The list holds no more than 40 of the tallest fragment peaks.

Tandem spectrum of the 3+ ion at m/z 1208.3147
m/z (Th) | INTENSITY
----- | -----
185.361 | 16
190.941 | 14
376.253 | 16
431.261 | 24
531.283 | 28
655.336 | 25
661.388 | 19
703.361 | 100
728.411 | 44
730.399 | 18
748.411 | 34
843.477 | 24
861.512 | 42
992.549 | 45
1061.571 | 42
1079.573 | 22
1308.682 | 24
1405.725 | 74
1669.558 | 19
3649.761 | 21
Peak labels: 728.411: y8, 1405.725: y15, 703.361: y15++, 376.253: b1 +(tmtpro)-A, 661.388: b4 +AVD, 861.512: b6 +SL, 992.549: b7 +M, 1079.573: b8 +S, 1061.571: b8-H2O
Ranking:
* (tmtpro)-AAVDSLMSIGQSLLQGTLQPPAGPEEPTLAGGGR (0.60)

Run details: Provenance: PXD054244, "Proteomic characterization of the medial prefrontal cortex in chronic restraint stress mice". The analysed material came from Mus musculus. The peptides result from digestion with trypsin. What were the spectra measured on? Orbitrap Fusion Lumos.